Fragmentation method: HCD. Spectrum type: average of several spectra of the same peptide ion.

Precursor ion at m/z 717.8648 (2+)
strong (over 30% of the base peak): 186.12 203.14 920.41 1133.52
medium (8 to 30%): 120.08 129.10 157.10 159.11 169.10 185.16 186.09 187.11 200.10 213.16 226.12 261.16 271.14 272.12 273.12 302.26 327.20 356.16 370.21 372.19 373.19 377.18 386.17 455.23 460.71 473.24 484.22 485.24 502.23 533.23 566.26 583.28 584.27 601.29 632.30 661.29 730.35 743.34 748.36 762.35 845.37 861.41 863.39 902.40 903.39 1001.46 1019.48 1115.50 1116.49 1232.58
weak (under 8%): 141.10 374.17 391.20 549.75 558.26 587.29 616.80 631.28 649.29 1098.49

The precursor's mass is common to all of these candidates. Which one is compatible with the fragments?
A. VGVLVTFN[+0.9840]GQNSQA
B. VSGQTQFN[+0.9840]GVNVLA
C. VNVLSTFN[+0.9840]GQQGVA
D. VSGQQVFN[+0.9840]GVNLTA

B, that is, VSGQTQFN[+0.9840]GVNVLA. Matched b and y ions: 1 for A, 11 for B, 0 for C and 3 for D.

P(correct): 99%
Peaks accounted for:
| m/z | ion |
|---|---|
| 203.14 | y2+ |
| 187.11 | b2+ |
| 372.19 | b4+ |
| 473.24 | b5+ |
| 601.29 | b6+ |
| 748.36 | b7+ |
| 863.39 | b8+ |
| 920.41 | b9+ |
| 1019.48 | b10+ |
| 1133.52 | b11+ |
| 1232.58 | b12+ |
| 169.10 | b2-H2O+ |
| 226.12 | b3-H2O+ |
| 455.23 | b5-H2O+ |
| 583.28 | b6-H2O+ |
| 584.27 | b6-NH3+ |
| 730.35 | b7-H2O+ |
| 902.40 | b9-H2O+ |
| 903.39 | b9-NH3+ |
| 1115.50 | b11-H2O+ |
| 1116.49 | b11-NH3+ |
| 159.11 | a2+ |
| 129.10 | internal GV-CO |
| 157.10 | internal GV |
| 185.16 | internal VL-CO |
| 186.09 | internal GQ |
| 213.16 | internal VL |
| 271.14 | internal GVN |
| 272.12 | internal N[+0.9840]GV |
| 273.12 | internal SGQ |
| 327.20 | internal NVL |
| 370.21 | internal GVNV |
| 374.17 | internal SGQT |
| 377.18 | internal TQF |
| 386.17 | internal N[+0.9840]GVN |
| 120.08 | imm. F |
| 373.19 | b4+ 13C |